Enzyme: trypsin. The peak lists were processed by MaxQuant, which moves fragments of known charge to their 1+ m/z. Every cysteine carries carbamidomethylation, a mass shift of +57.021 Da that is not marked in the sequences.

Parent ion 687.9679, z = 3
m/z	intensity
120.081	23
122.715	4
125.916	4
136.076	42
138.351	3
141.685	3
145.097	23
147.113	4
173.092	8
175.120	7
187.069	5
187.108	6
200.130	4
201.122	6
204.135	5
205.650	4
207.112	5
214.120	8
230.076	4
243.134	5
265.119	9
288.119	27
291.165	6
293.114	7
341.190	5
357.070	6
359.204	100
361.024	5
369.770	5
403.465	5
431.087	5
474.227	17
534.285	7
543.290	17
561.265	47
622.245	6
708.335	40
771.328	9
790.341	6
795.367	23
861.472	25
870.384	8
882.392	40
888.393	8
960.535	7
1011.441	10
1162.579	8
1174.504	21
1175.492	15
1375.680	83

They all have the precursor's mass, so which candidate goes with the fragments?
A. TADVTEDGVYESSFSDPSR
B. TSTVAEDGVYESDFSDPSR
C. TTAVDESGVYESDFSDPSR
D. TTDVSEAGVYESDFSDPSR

TADVTEDGVYESSFSDPSR, choice A. Count of matched b and y ions: 12 for A, 5 for B, 5 for C and 5 for D.

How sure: firm
What each peak is:
y1 175.120
y3 359.204
y4 474.227
y5 561.265
y6 708.335
y7 795.367
y8 882.392
y9 1011.441
y10 1174.504
b2 173.092
b3 288.119
b9 888.393
y3-H2O 341.190
b8-H2O 771.328
b9-H2O 870.384
a2 145.097
int. VT 201.122
int. YE-CO 265.119
int. YE 293.114
imm(F) 120.081
imm(Y) 136.076